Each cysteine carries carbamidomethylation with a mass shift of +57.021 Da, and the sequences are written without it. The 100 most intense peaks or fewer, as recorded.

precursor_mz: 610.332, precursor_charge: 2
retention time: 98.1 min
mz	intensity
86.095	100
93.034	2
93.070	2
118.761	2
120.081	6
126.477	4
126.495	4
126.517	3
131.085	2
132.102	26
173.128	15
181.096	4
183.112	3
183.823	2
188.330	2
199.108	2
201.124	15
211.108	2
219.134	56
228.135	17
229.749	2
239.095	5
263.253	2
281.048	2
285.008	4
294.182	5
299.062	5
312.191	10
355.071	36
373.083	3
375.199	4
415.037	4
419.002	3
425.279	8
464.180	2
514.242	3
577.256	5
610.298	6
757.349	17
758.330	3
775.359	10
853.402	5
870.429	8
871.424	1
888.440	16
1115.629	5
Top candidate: INFSDPTLLSL
How sure: confident, 99%
PTMs: none
Chemical formula: C56H90N12O18
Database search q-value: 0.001
Protein: Multicopper oxidase (SMACR_03042, A0A8S8ZTW7)
Organism: Sordaria macrospora
Measured neutral mass: 1218.649 Da
Cleavage: one end was not made by the enzyme
Order taken from the database: I1-N2, S4-D5, P6-T7
Ion assignments: y1+ (132.102), y2+ (219.134), b2+ (228.135), b3+ (375.199), b5+ (577.256), b7+ (775.359), b8+ (888.440), y2-H2O+ (201.124), b2-NH3+ (211.108), b7-H2O+ (757.349), b7-NH3+ (758.330), b8-H2O+ (870.429), internal-PT-H2O (181.096), internal-PT (199.108), internal-PTL-H2O (294.182), internal-PTL (312.191), immonium L/I (86.095), immonium F (120.081)

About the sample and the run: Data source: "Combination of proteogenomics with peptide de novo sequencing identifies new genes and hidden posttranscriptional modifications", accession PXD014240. Sample from Sordaria macrospora. Peptides were produced with trypsin as the protease.